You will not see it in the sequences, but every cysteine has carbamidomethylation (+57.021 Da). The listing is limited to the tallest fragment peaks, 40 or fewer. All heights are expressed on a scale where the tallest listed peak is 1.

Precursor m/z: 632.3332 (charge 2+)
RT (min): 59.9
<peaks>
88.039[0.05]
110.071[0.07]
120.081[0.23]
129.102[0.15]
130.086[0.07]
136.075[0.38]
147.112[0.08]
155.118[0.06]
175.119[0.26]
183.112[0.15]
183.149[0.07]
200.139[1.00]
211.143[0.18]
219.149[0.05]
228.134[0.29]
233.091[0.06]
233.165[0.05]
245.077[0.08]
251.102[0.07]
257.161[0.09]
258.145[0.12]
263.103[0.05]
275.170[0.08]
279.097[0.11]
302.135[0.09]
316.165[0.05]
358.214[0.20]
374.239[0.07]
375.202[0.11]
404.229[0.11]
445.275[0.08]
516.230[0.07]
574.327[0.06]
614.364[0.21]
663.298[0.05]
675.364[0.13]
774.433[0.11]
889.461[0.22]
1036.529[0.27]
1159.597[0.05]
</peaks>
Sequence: NLFDVTEAVQK
Confidence: 99%
PTMs: none
Elemental formula: C56H90N14O19
Error: +0.9 ppm
Matched intensity: 58%
Bond coverage: 8 of 10
Protein: Ketol-acid reductoisomerase, mitochondrial (ASPBRDRAFT_45871, A0A1L9UCW8)
Neutral mass: 1262.652 Da
Ion assignments: 88.04 [imm D], 120.08 [imm F], 129.10 [y1-H2O], 130.09 [y1-NH3], 147.11 [y1], 200.14 [a2], 228.13 [b2], 257.16 [y2-H2O], 258.15 [y2-NH3], 263.10 [internal-FD], 275.17 [y2], 302.14 [internal-TEA], 374.24 [y3], 375.20 [b3], 445.28 [y4], 675.36 [y6], 774.43 [y7], 889.46 [y8], 1036.53 [y9]

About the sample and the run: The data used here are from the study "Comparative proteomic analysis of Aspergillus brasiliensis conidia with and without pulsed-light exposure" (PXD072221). Organism of origin: Aspergillus brasiliensis CBS 101740. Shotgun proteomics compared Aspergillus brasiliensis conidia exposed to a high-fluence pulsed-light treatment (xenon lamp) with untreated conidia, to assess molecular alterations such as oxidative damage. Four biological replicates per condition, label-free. Experimental condition: strain: CBS 101740; material: conidia; treatment: pulsed light; dose: 1.24 J/cm2. Digestion enzyme: trypsin. Acquisition instrument: Q Exactive HF.